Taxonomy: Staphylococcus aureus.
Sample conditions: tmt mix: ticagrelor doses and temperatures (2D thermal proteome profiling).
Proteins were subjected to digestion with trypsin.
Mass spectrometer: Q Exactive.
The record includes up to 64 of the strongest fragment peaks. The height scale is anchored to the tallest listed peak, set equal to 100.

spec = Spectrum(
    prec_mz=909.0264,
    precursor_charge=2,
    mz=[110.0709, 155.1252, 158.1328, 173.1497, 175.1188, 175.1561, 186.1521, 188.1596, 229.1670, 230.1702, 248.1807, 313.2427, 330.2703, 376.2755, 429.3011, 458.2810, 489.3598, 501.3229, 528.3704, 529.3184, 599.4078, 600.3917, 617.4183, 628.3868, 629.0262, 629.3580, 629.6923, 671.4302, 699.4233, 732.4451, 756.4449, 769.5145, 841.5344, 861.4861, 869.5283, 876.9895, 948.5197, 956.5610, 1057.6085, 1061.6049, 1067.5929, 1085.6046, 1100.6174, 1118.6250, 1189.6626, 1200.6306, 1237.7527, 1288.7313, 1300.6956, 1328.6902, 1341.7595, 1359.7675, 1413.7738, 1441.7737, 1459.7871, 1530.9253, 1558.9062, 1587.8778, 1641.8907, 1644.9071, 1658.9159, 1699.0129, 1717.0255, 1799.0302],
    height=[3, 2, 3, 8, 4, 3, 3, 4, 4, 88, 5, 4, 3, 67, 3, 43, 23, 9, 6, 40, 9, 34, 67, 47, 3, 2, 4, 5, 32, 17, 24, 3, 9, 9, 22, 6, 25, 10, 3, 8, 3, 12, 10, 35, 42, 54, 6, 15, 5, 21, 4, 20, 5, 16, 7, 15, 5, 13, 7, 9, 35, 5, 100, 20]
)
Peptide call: [TMT6plex]-K[Succinyl]AVAGLSEDQLK[TMT6plex]
Confidence: 0.90
Close rivals: none
Modified residues: a TMT 6/10/11-plex tag on the N-terminus, succinylation on K1 and a TMT 6/10/11-plex tag on K12
Calculated monoisotopic mass: 1816.0348 Da
Precursor error: +1.9 ppm
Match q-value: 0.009
Fragment ions: tag ion = 230.17, y3 = 617.42, y1 = 376.28, b9 = 1200.63, b3 = 628.39, b1 = 458.28, y9 = 1189.66, b2 = 529.32, y8 = 1118.63, a3 = 600.39, b4 = 699.42, y6 = 948.52, b5 = 756.44, y2 = 489.36, b6 = 869.53, b10 = 1328.69, y11 = 1359.77, y4 = 732.45, b11 = 1441.77, y10 = 1288.73, b8 = 1085.60, b7 = 956.56, y8-H2O = 1100.62, a6 = 841.53, a2 = 501.32, y5 = 861.49, y3-H2O = 599.41, y7 = 1061.60, a11 = 1413.77, a4 = 671.43, a10 = 1300.70, y11-H2O = 1341.76, a8 = 1057.61, b8-H2O = 1067.59